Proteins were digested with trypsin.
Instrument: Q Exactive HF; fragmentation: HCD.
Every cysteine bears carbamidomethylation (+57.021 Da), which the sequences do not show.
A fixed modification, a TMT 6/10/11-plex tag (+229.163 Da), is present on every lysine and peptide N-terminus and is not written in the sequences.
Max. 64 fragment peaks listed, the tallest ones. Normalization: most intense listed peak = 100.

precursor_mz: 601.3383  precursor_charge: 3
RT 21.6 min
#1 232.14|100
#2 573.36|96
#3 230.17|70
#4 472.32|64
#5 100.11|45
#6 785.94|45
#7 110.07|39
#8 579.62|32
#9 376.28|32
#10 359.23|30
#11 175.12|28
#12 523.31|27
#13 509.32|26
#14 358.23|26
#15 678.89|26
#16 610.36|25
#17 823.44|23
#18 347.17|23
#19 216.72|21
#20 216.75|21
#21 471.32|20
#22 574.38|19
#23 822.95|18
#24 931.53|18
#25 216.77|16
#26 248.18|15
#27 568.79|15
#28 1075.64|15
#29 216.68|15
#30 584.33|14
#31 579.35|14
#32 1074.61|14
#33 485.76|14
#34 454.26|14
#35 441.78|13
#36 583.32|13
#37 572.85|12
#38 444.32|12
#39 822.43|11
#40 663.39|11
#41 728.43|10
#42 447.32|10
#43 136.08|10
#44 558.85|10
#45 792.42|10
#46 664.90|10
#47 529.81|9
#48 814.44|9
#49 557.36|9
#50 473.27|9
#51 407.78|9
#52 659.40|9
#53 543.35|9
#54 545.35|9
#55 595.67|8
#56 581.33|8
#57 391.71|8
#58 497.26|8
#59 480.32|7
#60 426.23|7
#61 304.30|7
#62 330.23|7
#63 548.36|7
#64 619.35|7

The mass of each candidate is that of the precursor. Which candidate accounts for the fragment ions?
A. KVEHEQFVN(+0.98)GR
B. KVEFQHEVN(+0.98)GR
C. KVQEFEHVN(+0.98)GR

C, that is, KVQEFEHVN(+0.98)GR.

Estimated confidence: 99%
Interpreted peaks:
y1	175.12
y2	232.14
y3	347.17
b3^2	407.78
b6^2	610.36
b7^2	678.89
b8^2	728.43
b9^2	785.94
b10^2	814.44
precursor-NH3^3	595.67
immonium H	110.07
tag ion	230.17